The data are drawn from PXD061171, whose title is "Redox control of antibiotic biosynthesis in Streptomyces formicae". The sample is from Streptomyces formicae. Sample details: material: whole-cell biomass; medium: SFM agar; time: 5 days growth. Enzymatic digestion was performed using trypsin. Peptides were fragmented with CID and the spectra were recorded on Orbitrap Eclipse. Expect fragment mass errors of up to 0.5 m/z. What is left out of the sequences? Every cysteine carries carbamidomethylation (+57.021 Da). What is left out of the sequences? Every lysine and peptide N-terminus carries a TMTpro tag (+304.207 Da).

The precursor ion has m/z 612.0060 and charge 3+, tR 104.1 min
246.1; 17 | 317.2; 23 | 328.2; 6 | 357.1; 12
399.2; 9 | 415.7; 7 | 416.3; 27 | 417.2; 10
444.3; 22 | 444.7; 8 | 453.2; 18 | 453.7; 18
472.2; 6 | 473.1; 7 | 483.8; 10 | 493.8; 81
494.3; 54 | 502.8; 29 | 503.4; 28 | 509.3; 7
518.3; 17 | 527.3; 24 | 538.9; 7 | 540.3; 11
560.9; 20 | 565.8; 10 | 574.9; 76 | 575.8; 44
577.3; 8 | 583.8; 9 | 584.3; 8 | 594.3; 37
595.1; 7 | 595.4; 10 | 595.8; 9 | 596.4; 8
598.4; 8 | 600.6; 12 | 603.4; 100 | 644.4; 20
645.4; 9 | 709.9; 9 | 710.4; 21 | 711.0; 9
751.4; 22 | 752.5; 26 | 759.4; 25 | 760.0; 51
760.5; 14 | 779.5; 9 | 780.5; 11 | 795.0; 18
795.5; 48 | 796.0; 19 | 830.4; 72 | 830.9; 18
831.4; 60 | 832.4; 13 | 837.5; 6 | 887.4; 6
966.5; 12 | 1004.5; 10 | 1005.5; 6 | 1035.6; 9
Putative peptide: EALADTVWDLVAAR (strong, 90%)
Modified residues: only the fixed ones; Monoisotopic mass: 1832.9957 Da; Matched intensity: 29%; Cleavages seen: 5 of 13; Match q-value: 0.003; Protein match: Coenzyme A biosynthesis bifunctional protein CoaBC (coaBC, A0A291Q443); Residues: 386-399; Measured neutral mass: 1832.996 Da
Peak labels:
b7-H2O(2+)	493.8
y7 or b13(2+)	830.4
b7(2+)	502.8
y4	416.3
b11(2+)	759.4
y3	317.2
y6	644.4
b12(2+)	795.0
y2	246.1
b7	1004.5
y4 isotope	417.2
b10(2+)	709.9
y6 isotope	645.4
y4-NH3	399.2
b8(2+)	595.8
y7(2+)	415.7
b7 isotope	1005.5
b6-H2O	887.4